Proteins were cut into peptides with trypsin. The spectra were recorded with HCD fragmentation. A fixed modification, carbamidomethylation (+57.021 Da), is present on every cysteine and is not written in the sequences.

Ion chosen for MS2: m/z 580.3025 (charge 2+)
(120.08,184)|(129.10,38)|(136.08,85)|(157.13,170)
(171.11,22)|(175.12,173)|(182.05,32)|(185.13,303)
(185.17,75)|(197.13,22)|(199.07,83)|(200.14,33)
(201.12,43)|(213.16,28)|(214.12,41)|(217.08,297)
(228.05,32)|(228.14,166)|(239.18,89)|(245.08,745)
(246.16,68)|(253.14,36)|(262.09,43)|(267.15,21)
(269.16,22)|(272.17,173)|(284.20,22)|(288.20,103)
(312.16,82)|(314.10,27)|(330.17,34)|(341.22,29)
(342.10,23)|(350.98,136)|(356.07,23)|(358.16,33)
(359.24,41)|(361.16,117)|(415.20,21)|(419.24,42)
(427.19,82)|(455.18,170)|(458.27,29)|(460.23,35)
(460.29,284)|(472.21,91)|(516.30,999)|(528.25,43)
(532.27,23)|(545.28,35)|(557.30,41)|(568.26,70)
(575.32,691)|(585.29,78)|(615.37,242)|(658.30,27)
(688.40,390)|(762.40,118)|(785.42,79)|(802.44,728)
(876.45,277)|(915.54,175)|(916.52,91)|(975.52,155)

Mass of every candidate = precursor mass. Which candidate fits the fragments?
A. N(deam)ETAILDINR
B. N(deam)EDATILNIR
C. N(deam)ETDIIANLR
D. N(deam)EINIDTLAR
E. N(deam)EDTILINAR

Choice D (N(deam)EINIDTLAR). b and y ions matched in the spectrum: 4 for A, 5 for B, 5 for C, 13 for D and 5 for E.

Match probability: 99%
Peak assignments:
157.13  internal LA-CO
175.12  y1
185.13  internal LA
200.14  internal IN-CO
217.08  a2
228.05  b2-NH3
228.14  internal IN
245.08  b2
246.16  y2
330.17  a3
341.22  internal INI
358.16  b3
359.24  y3
455.18  b4-NH3
458.27  y8²⁺
460.29  y4
472.21  b4
557.30  a5
568.26  b5-NH3
575.32  y5
585.29  b5
688.40  y6
785.42  y7-NH3
802.44  y7
915.54  y8